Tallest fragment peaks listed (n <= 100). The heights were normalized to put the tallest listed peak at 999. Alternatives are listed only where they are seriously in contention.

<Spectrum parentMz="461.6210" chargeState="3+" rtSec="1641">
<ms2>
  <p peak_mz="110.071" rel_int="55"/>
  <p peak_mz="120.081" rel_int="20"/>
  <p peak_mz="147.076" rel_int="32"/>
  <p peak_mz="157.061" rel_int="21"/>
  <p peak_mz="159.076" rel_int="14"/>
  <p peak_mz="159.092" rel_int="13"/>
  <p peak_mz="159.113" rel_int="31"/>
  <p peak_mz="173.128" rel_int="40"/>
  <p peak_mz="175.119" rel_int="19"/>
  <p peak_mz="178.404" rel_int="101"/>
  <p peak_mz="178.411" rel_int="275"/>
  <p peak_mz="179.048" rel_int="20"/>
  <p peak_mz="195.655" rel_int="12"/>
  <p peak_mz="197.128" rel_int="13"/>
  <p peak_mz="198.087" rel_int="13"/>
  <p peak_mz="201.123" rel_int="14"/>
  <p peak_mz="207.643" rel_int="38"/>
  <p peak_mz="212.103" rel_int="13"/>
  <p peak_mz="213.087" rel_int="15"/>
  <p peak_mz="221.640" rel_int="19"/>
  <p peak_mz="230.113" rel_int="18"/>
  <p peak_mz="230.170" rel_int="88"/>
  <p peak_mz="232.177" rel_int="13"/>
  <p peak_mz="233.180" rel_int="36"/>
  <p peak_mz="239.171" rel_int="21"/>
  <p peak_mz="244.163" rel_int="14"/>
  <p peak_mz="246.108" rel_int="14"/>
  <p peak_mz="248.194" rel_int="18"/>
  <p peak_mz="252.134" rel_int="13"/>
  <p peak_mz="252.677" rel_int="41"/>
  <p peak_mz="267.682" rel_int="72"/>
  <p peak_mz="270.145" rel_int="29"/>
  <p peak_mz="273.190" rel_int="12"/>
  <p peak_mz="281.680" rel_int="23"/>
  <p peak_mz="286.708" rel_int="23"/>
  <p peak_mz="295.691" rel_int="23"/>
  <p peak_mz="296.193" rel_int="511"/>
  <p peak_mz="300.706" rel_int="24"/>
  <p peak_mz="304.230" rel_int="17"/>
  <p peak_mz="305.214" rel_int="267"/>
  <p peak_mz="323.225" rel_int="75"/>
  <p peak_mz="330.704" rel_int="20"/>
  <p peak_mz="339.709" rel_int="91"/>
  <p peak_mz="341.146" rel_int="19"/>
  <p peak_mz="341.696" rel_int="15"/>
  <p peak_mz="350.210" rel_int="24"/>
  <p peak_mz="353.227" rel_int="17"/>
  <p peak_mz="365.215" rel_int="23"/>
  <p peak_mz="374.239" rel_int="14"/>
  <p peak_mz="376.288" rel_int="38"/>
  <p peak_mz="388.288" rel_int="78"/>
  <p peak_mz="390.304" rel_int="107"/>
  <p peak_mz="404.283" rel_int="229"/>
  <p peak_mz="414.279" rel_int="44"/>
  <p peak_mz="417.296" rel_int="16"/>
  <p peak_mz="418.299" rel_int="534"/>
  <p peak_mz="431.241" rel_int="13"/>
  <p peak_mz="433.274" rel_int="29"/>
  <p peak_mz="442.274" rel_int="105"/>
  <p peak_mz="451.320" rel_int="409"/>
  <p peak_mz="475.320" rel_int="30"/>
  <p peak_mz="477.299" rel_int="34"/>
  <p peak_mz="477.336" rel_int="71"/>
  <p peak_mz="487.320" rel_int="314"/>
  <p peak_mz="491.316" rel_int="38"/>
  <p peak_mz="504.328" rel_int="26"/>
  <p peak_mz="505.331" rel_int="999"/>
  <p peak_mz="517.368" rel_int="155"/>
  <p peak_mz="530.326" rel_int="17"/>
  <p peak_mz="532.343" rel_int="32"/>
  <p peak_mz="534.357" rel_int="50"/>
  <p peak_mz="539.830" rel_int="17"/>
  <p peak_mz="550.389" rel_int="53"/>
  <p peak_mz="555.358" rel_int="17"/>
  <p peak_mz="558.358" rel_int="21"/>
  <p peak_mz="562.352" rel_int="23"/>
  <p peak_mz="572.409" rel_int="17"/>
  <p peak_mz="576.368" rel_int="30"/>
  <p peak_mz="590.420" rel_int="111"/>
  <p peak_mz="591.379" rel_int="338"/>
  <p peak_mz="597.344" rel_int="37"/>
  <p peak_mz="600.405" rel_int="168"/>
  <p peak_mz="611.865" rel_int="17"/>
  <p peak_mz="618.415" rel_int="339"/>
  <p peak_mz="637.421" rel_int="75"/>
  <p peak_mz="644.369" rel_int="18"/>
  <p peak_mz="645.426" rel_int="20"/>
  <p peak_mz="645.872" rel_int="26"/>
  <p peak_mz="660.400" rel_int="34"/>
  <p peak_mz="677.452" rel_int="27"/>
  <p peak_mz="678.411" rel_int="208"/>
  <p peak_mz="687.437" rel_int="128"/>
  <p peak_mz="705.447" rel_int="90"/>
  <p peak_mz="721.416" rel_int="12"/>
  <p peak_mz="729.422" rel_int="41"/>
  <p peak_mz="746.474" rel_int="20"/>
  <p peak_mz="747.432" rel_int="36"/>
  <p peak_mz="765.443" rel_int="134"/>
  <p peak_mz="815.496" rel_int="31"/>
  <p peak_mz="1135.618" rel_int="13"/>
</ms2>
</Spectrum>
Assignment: [+304.2071]-LSLSSGT[-18.0106]K[+304.2071]
Est. probability: 90%
Runners-up: none close
Formula: C49[13C]14H109N11[15N]4O18 | Precursor mass error: -1.0 ppm | Bond coverage: 7 of 7 | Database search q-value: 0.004 | From protein: Serine/threonine-protein phosphatase 4 regulatory subunit 3A (PPP4R3A, Q6IN85) | Precursor neutral mass: 1381.841 Da | Residues whose order the peaks leave open: none
Fragment matches: int(SL-28) (173.128), int(SL) (201.123), y2(2+) (267.682), y3(2+) (296.193), cleaved tag (305.214), y4-18(2+) (330.704), y4(2+) (339.709), a1 (390.304), b1 (418.299), y1 (451.320), a2 (477.336), b2-18 (487.320), b2 (505.331), y2 (534.357), a3 (590.420), y3 (591.379), b3-18 (600.405), b3 (618.415), y4-18 (660.400), a4 (677.452), y4 (678.411), b4-18 (687.437), b4 (705.447), y5-18 (747.432), y5 (765.443)

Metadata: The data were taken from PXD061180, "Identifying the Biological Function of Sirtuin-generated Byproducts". Sample from Homo sapiens. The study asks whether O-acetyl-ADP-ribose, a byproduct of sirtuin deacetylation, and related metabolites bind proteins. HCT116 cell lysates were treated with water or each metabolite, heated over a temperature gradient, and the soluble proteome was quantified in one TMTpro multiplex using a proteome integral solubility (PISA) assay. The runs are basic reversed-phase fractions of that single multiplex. The sample was digested using trypsin. Instrument used: Orbitrap Fusion Lumos. Fragmentation used: HCD.